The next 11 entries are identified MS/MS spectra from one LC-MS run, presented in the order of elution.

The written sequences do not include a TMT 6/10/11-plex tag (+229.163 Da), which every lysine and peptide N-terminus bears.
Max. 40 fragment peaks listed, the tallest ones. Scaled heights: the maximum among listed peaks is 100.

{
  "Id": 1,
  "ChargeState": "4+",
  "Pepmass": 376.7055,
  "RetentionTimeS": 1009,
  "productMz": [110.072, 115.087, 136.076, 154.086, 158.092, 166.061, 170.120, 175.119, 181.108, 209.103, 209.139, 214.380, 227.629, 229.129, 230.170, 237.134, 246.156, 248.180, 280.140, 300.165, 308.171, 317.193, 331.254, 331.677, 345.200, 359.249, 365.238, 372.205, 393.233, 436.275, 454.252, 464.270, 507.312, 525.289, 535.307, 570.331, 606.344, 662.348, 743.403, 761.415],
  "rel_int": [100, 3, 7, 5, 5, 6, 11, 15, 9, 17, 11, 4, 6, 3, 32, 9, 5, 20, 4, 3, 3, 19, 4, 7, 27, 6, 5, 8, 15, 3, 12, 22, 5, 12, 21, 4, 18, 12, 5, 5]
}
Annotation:
  175.119 y1 +R
  246.156 y2 +A
  317.193 y3 +A
  454.252 y4 +H
  227.629 y4++
  525.289 y5 +A
  662.348 y6 +H
  331.677 y6++
  761.415 y7 +V
  300.165 y8+++ +H
  393.233 b1 +Y
  464.270 b2 +A
  535.307 b3 +A
  606.344 b4 +A
  743.403 b5 +H
  372.205 b5++
  158.092 y1-NH3
  229.129 y2-NH3
  365.238 a1
  436.275 a2
  507.312 a3
  181.108 int AH-CO
  209.103 int AH
  209.139 int HV-CO
  237.134 int HV
  280.140 int AAH
  308.171 int AHV
  110.072 immonium H
  136.076 immonium Y
  230.170 tag ion
Top candidate: YAAAHVHAHAAR
Conf.: 99%
Chemical formula: C64[13C]4H103N22[15N]O16
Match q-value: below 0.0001
Species: Equus caballus
Precursor neutral mass: 1502.793 Da
Order taken from the database: none

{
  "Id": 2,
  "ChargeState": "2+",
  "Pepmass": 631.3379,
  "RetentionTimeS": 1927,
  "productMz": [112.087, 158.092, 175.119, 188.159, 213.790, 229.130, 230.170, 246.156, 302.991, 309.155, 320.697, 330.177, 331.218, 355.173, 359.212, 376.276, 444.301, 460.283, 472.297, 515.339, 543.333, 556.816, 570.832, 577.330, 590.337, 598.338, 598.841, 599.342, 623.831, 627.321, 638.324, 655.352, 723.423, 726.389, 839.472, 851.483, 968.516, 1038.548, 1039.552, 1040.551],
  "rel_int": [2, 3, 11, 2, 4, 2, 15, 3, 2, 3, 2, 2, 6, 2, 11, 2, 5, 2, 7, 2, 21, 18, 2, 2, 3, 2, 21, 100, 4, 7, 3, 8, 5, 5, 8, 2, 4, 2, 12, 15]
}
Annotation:
  175.119 y1 +R
  246.156 y2 +A
  359.212 b1 +E
  472.297 b2 +L
  543.333 b3 +A
  158.092 y1-NH3
  229.130 y2-NH3
  330.177 y3-NH3
  655.352 y6-CH4SO
  726.389 y7-CH4SO
  839.472 y8-CH4SO
  723.423 b5-CH4SO
  851.483 b6-CH4SO
  331.218 a1
  444.301 a2
  515.339 a3
  599.342 parent-CH4SO++
  112.087 immonium R-NH3
  230.170 tag ion
Top candidate: ELAPM[+15.9949]QTAR
Conf.: 99%
Chemical formula: C50[13C]4H93N14[15N]O17S
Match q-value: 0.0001
Species: Equus caballus
Precursor neutral mass: 1260.661 Da
Order taken from the database: P4-T7

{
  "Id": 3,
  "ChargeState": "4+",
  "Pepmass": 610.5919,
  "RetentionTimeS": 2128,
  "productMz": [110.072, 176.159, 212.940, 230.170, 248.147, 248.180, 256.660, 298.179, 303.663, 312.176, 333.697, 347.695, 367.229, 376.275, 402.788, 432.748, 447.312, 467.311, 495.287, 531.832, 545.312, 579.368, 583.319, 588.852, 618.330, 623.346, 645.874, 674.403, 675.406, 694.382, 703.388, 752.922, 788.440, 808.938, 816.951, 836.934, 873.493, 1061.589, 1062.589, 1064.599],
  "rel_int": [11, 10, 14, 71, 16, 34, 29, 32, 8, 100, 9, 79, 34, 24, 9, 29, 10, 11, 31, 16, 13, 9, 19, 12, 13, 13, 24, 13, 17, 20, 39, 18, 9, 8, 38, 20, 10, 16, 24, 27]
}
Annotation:
  376.275 y1 +K
  447.312 y2 +A
  402.788 y3++ +K
  467.311 y4++ +E
  531.832 y5++ +E
  588.852 y6++ +N
  645.874 y7++ +N
  703.388 y8++ +D
  752.922 y9++ +V
  788.440 y10++ +A
  816.951 y11++ +G
  873.493 y12++ +L
  367.229 b1 +H
  495.287 b2 +Q
  248.147 b2++
  623.346 b3 +Q
  312.176 b3++
  694.382 b4 +A
  347.695 b4++
  432.748 b6++ +LG
  303.663 b3-NH3++
  110.072 immonium H
  230.170 tag ion
Top candidate: HQQALGAVDNNEEKAK
Conf.: 99%
Chemical formula: C96[13C]12H178N27[15N]3O33
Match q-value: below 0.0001
Precursor neutral mass: 2438.338 Da
Order taken from the database: none

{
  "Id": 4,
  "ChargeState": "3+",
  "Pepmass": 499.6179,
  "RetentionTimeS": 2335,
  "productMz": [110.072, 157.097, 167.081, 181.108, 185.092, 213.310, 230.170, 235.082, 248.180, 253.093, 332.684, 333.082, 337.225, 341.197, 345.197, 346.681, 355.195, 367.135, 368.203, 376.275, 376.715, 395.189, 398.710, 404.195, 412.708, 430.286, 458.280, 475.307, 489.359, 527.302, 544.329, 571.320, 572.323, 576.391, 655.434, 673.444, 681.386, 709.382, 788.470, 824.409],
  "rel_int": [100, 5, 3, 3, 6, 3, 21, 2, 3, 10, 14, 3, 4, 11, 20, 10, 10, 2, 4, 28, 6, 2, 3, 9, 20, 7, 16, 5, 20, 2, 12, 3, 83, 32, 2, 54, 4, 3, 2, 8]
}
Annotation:
  376.275 y1 +K
  489.359 y2 +L
  576.391 y3 +S
  673.444 y4 +P
  337.225 y4++
  788.470 y5 +D
  345.197 b1 +D
  458.280 b2 +I
  572.323 b3 +N
  709.382 b4 +H
  355.195 b4++
  824.409 b5 +D
  412.708 b5++
  655.434 y4-H2O
  346.681 b4-NH3++
  404.195 b5-NH3++
  430.286 a2
  544.329 a3
  681.386 a4
  157.097 int PS-CO
  167.081 int PS-H2O
  185.092 int PS
  253.093 int HD
  367.135 int NHD
  110.072 immonium H
  230.170 tag ion
Top candidate: DINHDPSLK
Conf.: 99%
Chemical formula: C60[13C]8H111N15[15N]2O20
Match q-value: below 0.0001
Precursor neutral mass: 1495.832 Da
Order taken from the database: none

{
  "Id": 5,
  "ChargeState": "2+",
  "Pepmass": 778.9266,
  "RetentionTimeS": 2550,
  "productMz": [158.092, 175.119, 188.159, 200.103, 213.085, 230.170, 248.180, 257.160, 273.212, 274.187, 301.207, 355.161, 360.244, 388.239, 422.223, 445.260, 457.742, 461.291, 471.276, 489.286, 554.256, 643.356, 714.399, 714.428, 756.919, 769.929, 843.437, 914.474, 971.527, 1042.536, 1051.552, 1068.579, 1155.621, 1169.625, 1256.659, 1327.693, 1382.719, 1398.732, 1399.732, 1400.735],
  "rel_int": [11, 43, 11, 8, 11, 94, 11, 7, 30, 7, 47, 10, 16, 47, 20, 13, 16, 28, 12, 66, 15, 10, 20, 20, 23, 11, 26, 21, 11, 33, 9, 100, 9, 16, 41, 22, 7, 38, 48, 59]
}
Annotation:
  175.119 y1 +R
  274.187 y2 +V
  714.428 y6
  971.527 y9 +GAE
  1068.579 y10 +P
  1169.625 y11 +T
  1256.659 y12 +S
  301.207 b1 +A
  388.239 b2 +S
  489.286 b3 +T
  643.356 b5 +PG
  714.399 b6 +A
  843.437 b7 +E
  914.474 b8 +A
  1042.536 b9 +Q
  1155.621 b10 +I
  158.092 y1-NH3
  257.160 y2-NH3
  1051.552 y10-NH3
  471.276 b3-H2O
  273.212 a1
  360.244 a2
  461.291 a3
  769.929 parent-H2O++
  200.103 int AQ
  355.161 int PGAE
  554.256 int PGAEAQ
  230.170 tag ion
Top candidate: ASTPGAEAQIQVR
Conf.: 99%
Chemical formula: C63[13C]4H114N19[15N]O22
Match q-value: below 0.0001
Species: Equus caballus
Precursor neutral mass: 1555.839 Da
Order taken from the database: none

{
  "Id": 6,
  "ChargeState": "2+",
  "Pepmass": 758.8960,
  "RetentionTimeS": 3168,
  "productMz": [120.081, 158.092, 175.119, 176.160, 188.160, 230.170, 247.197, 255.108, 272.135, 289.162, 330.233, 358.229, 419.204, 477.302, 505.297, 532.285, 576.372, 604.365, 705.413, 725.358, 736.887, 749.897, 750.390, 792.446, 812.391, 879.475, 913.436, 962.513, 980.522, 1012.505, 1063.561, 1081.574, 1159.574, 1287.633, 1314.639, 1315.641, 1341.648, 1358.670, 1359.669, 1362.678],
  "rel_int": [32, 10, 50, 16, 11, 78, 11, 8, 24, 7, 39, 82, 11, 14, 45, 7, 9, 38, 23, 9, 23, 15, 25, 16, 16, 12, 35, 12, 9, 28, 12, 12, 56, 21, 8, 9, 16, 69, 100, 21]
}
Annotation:
  175.119 y1 +R
  289.162 y2 +N
  725.358 y6
  812.391 y7 +S
  913.436 y8 +T
  1012.505 y9 +V
  1159.574 y10 +F
  358.229 b1 +Q
  505.297 b2 +F
  604.365 b3 +V
  705.413 b4 +T
  792.446 b5 +S
  879.475 b6 +S
  980.522 b7 +T
  1081.574 b8 +T
  158.092 y1-NH3
  272.135 y2-NH3
  419.204 y3-NH3
  962.513 b7-H2O
  1063.561 b8-H2O
  330.233 a1
  477.302 a2
  576.372 a3
  749.897 parent-H2O++
  750.390 parent-NH3++
  120.081 immonium F
  230.170 tag ion
Top candidate: QFVTSSTTFNR
Conf.: 99%
Chemical formula: C64[13C]4H106N17[15N]O21
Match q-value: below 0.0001
Precursor neutral mass: 1515.777 Da
Order taken from the database: none

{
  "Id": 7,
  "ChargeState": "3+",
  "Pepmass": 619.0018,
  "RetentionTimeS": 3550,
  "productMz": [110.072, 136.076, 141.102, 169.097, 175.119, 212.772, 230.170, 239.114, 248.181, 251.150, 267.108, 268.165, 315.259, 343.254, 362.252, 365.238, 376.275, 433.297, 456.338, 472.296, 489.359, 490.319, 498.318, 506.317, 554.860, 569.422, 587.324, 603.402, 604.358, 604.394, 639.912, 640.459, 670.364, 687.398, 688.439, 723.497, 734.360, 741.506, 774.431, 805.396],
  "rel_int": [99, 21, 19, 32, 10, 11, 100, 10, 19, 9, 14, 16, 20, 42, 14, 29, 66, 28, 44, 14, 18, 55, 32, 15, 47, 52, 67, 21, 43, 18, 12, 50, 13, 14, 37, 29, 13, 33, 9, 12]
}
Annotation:
  376.275 y1 +K
  433.297 y2 +G
  490.319 y3 +G
  604.358 y4 +N
  343.254 b1 +L
  456.338 b2 +I
  569.422 b3 +L
  640.459 b4 +A
  741.506 b5 +T
  687.398 y5-CH4SO
  774.431 y6-CH4SO
  723.497 b5-H2O
  315.259 a1
  230.170 tag ion
Top candidate: LILATM[+15.9949]ESM[+15.9949]NGGK
Conf.: 99%
Chemical formula: C73[13C]8H141N17[15N]2O25S2
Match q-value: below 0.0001
Species: Equus caballus
Precursor neutral mass: 1853.984 Da
Order taken from the database: M6-M9

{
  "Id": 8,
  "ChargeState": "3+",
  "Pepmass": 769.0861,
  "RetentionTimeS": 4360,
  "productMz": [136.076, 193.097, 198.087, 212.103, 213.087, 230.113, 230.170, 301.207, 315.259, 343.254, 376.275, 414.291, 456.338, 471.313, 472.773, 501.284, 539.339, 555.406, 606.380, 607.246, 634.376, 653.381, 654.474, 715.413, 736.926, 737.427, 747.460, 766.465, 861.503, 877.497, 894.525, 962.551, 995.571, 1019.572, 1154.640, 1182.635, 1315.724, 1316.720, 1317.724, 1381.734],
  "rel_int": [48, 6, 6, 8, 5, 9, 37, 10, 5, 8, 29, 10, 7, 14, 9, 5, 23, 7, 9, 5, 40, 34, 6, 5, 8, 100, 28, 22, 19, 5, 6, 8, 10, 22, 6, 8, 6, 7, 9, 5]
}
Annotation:
  376.275 y1 +K
  539.339 y2 +Y
  653.381 y3 +N
  766.465 y4 +L
  894.525 y5 +Q
  995.571 y6 +T
  301.207 b1 +A
  414.291 b2 +I
  471.313 b3 +G
  634.376 b4 +Y
  747.460 b5 +L
  861.503 b6 +N
  962.551 b7 +T
  1019.572 b8 +G
  1182.635 b9 +Y
  877.497 y5-NH3
  606.380 a4
  1154.640 a9
  212.103 int QT-H2O
  230.113 int QT
  136.076 immonium Y
  230.170 tag ion
Top candidate: AIGYLNTGYQTQLNYK
Conf.: 99%
Chemical formula: C100[13C]8H167N23[15N]2O30
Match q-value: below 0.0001
Species: Equus caballus
Precursor neutral mass: 2304.236 Da
Order taken from the database: none

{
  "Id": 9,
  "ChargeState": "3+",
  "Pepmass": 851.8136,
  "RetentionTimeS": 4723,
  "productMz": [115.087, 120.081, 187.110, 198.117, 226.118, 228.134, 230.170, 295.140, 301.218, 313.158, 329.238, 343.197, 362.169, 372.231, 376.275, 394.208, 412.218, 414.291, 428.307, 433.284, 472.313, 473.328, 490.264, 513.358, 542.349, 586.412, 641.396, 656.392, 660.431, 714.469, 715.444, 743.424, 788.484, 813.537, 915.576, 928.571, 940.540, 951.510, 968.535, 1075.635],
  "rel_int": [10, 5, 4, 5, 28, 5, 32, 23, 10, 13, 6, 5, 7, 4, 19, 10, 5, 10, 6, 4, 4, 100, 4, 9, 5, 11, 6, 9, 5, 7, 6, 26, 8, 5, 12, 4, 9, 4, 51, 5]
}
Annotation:
  376.275 y1 +K
  473.328 y2 +P
  586.412 y3 +I
  714.469 y4 +Q
  813.537 y5 +V
  928.571 y6 +D
  1075.635 y7 +F
  329.238 b1 +V
  428.307 b2 +V
  542.349 b3 +N
  656.392 b4 +N
  743.424 b5 +S
  968.535 b7 +PQ
  951.510 b7-NH3
  940.540 a7
  226.118 int PQ
  228.134 int VQ
  362.169 int VFD
  412.218 int PQSV
  120.081 immonium F
  230.170 tag ion
Top candidate: VVNNSPQPQSVVFDVQIPK
Conf.: 99%
Chemical formula: C110[13C]8H191N27[15N]2O33
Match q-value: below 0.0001
Species: Equus caballus
Precursor neutral mass: 2552.419 Da
Order taken from the database: P6-Q7, P8-V12
Probable co-eluting peptide: ALVFQPVTELK, 2+, precursor 852.02. Ions: b2 414.291, b3 513.358, b4 660.431, b5 788.484, y6 915.576

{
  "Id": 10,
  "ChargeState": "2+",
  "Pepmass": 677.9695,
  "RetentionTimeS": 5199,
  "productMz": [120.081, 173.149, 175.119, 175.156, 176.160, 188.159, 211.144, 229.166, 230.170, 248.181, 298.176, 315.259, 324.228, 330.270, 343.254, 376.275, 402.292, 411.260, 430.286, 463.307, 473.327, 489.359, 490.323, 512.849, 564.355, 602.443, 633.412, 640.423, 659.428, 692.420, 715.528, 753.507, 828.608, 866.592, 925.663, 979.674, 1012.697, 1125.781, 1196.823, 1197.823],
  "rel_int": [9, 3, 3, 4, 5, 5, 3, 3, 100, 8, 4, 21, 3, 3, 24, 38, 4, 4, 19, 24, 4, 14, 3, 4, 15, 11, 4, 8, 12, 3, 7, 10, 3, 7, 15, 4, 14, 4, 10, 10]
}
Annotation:
  376.275 y1 +K
  489.359 y2 +L
  602.443 y3 +L
  715.528 y4 +L
  828.608 y5 +L
  925.663 y6 +P
  1012.697 y7 +S
  343.254 b1 +I
  430.286 b2 +S
  640.423 b4 +PL
  753.507 b5 +L
  866.592 b6 +L
  979.674 b7 +L
  315.259 a1
  402.292 a2
  211.144 int PL
  298.176 int SPL
  324.228 int PLL
  411.260 int SPLL
  230.170 tag ion
Top candidate: ISPLLLLK
Conf.: 99%
Chemical formula: C60[13C]8H121N11[15N]2O14
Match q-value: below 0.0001
Species: Equus caballus
Precursor neutral mass: 1353.924 Da
Order taken from the database: none

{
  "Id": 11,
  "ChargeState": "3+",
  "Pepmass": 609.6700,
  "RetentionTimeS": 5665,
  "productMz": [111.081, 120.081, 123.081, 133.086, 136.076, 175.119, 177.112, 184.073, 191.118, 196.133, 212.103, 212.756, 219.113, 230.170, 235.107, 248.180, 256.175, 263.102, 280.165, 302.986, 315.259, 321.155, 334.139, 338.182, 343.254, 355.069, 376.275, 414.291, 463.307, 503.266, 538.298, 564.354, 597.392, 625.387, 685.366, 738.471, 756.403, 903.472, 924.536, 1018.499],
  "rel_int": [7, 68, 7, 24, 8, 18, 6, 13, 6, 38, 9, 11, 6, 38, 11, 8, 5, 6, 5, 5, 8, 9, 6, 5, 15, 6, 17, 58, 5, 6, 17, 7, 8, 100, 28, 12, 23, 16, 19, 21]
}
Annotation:
  175.119 y1 +R
  338.182 y2 +Y
  538.298 y4 +SL
  685.366 y5 +F
  756.403 y6 +A
  903.472 y7 +F
  1018.499 y8 +D
  343.254 b1 +I
  414.291 b2 +A
  625.387 b4 +PN
  738.471 b5 +L
  924.536 b7 +AD
  321.155 y2-NH3
  315.259 a1
  597.392 a4
  191.118 int FA-CO
  212.103 int PN
  219.113 int FA
  235.107 int FS
  263.102 int DF
  334.139 int ADF
  120.081 immonium F
  136.076 immonium Y
  230.170 tag ion
Top candidate: IAPNLADFAFSLYR
Conf.: 99%
Chemical formula: C84[13C]4H132N19[15N]O22
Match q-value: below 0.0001
Precursor neutral mass: 1825.988 Da
Order taken from the database: P3-N4, S11-L12

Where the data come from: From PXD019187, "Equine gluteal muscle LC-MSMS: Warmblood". Species of origin: Equus caballus. Experimental condition: strain: Warmblood; material: gluteus medius muscle; mixed groups: myofibrillar myopathy and control horses in one TMT10 set; extract: RIPA buffer protein extract, tryptic peptides. enzyme=trypsin. What were the spectra measured on? Q Exactive HF.